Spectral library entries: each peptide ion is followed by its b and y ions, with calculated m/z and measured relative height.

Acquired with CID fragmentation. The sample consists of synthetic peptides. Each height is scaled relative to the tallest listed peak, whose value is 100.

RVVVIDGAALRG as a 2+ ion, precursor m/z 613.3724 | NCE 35
- 355.245:2 (b3)
- 405.745:1 (b8^2)
- 441.264:4 (b9^2)
- 454.314:3 (b4)
- 487.299:2 (y5)
- 535.322:2 (y11^2)
- 544.320:100 (y6)
- 567.398:11 (b5)
- 575.856:22 (b11^2)
- 659.347:3 (y7)
- 682.425:83 (b6)
- 739.446:4 (b7)
- 772.431:4 (y8)
- 810.483:8 (b8)
- 871.500:5 (y9)
- 881.520:10 (b9)
- 970.568:6 (y10)
- 994.604:5 (b10)
- 1069.636:10 (y11)

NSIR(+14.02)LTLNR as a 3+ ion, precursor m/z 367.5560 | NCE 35
- 202.082:16 (b2)
- 243.145:1 (b4^2)
- 252.150:2 (y4^2)
- 289.162:7 (y2)
- 299.687:2 (b5^2)
- 308.692:1 (y5^2)
- 315.166:4 (b3)
- 350.211:14 (b6^2)
- 393.751:22 (y6^2)
- 402.246:17 (y3)
- 450.293:100 (y7^2)
- 485.283:3 (b4)
- 493.809:30 (y8^2)
- 503.294:4 (y4)
- 616.378:1 (y5)

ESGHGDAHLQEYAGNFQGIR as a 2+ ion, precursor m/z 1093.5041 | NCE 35
- 411.162:8 (b4)
- 473.283:8 (y4)
- 583.211:33 (b6)
- 620.352:17 (y5)
- 641.812:17 (y11^2)
- 654.248:17 (b7)
- 783.832:17 (b15^2)
- 791.416:100 (y7)
- 802.402:17 (y14^2)
- 859.916:17 (y15^2)
- 862.453:50 (y8)
- 888.427:50 (y16^2)
- 904.391:58 (b9)
- 956.956:33 (y17^2)
- 985.467:50 (y18^2)
- 1025.516:83 (y9)
- 1028.983:42 (y19^2)
- 1032.449:67 (b10)
- 1154.559:100 (y10)
- 1161.492:33 (b11)
- 1282.617:92 (y11)
- 1324.555:50 (b12)
- 1395.702:100 (y12)
- 1532.760:58 (y13)
- 1566.657:8 (b15)
- 1603.798:92 (y14)
- 1775.846:17 (y16)

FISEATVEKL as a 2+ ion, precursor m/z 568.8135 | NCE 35
- 260.197:7 (y2)
- 261.160:23 (b2)
- 330.700:1 (y6^2)
- 348.192:3 (b3)
- 389.239:6 (y3)
- 438.737:1 (y8^2)
- 477.234:3 (b4)
- 488.308:6 (y4)
- 503.266:12 (b9^2)
- 548.271:4 (b5)
- 589.356:9 (y5)
- 649.319:6 (b6)
- 660.393:10 (y6)
- 748.388:4 (b7)
- 789.435:6 (y7)
- 876.467:100 (y8)
- 877.430:44 (b8)
- 989.551:1 (y9)
- 1005.525:7 (b9)

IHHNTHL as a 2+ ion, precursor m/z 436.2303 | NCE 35
- 251.150:77 (b2)
- 251.630:9 (b4^2)
- 269.161:5 (y2)
- 311.159:3 (y5^2)
- 370.208:37 (y3)
- 379.688:88 (y6^2)
- 388.209:8 (b3)
- 484.251:9 (y4)
- 502.252:2 (b4)
- 603.300:8 (b5)
- 621.310:100 (y5)
- 740.359:2 (b6)
- 758.369:1 (y6)

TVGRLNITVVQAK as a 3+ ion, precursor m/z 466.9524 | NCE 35
- 173.608:15 (y3^2)
- 201.123:10 (b2)
- 321.190:2 (b6^2)
- 323.200:4 (y6^2)
- 377.732:4 (b7^2)
- 379.742:2 (y7^2)
- 414.246:3 (b4)
- 428.256:7 (b8^2)
- 445.277:12 (y4)
- 477.790:2 (b9^2)
- 527.330:1 (b5)
- 544.345:13 (y5)
- 571.356:1 (y10^2)
- 591.354:4 (b11^2)
- 599.867:100 (y11^2)
- 626.872:3 (b12^2)
- 641.373:3 (b6)
- 645.393:11 (y6)
- 649.401:3 (y12^2)
- 754.457:3 (b7)

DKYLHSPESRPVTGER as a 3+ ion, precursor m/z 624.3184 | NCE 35
- 244.129:6 (b2)
- 372.687:2 (b6^2)
- 407.193:10 (b3)
- 407.730:2 (y7^2)
- 451.246:77 (y8^2)
- 462.231:1 (y4)
- 485.735:2 (b8^2)
- 515.767:1 (y9^2)
- 520.277:13 (b4)
- 529.251:1 (b9^2)
- 561.299:1 (y5)
- 564.294:26 (y10^2)
- 607.302:13 (b10^2)
- 607.810:66 (y11^2)
- 657.336:13 (b5)
- 658.352:14 (y6)
- 676.339:100 (y12^2)
- 705.362:2 (b12^2)
- 732.881:75 (y13^2)
- 744.367:6 (b6)
- 755.886:2 (b13^2)
- 784.397:2 (b14^2)
- 814.453:81 (y7)
- 841.420:2 (b7)
- 848.918:10 (b15^2)
- 901.485:2 (y8)
- 970.463:16 (b8)

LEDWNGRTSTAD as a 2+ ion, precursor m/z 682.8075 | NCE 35
- 205.082:5 (y2)
- 243.134:14 (b2)
- 306.130:6 (y3)
- 325.659:2 (y6^2)
- 358.161:15 (b3)
- 393.162:5 (y4)
- 411.191:9 (y8^2)
- 436.206:4 (b7^2)
- 486.730:2 (b8^2)
- 494.209:10 (y5)
- 504.231:4 (y9^2)
- 530.246:5 (b9^2)
- 544.240:12 (b4)
- 561.744:9 (y10^2)
- 580.770:21 (b10^2)
- 616.289:100 (b11^2)
- 626.265:15 (y11^2)
- 650.310:17 (y6)
- 658.283:36 (b5)
- 707.332:62 (y7)
- 715.305:2 (b6)
- 821.375:31 (y8)
- 871.406:26 (b7)
- 972.453:9 (b8)
- 1007.454:16 (y9)
- 1059.485:21 (b9)
- 1122.481:40 (y10)
- 1160.533:7 (b10)
- 1231.570:16 (b11)
- 1251.524:1 (y11)

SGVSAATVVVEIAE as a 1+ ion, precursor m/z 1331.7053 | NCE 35
- 473.235:1 (b6)
- 574.283:2 (b7)
- 659.361:2 (y6)
- 673.352:9 (b8)
- 758.429:2 (y7)
- 772.420:24 (b9)
- 859.477:1 (y8)
- 871.488:21 (b10)
- 1000.531:68 (b11)
- 1001.551:2 (y10)
- 1113.615:100 (b12)
- 1184.652:73 (b13)
- 1244.673:2 (y13)